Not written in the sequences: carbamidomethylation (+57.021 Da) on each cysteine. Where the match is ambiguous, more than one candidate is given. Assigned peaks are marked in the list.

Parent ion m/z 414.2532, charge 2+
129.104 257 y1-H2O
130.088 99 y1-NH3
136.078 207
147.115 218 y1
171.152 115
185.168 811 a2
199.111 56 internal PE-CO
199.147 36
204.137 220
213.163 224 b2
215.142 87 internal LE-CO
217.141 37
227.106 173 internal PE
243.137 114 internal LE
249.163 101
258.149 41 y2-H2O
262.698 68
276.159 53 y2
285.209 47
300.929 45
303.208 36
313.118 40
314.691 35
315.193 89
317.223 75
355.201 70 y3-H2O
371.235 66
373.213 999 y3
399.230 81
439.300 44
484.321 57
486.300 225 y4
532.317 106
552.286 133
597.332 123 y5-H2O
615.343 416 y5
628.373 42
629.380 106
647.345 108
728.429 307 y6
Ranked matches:
- VLELPEK: 99%
Modified residues: none | Formula: C38H66N8O12 | Precursor error: +14.3 ppm | Share of listed intensity explained: 69% | Bond coverage: 6 of 6 | Precursor neutral mass: 826.492 Da

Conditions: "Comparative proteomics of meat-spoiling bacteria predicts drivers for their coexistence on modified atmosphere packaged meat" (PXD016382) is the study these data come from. Conditions of this sample: material: bacterial cells; medium: meat simulation medium; time: exponential growth phase. Digestion enzyme: trypsin. These are HCD spectra acquired on Q Exactive HF-X.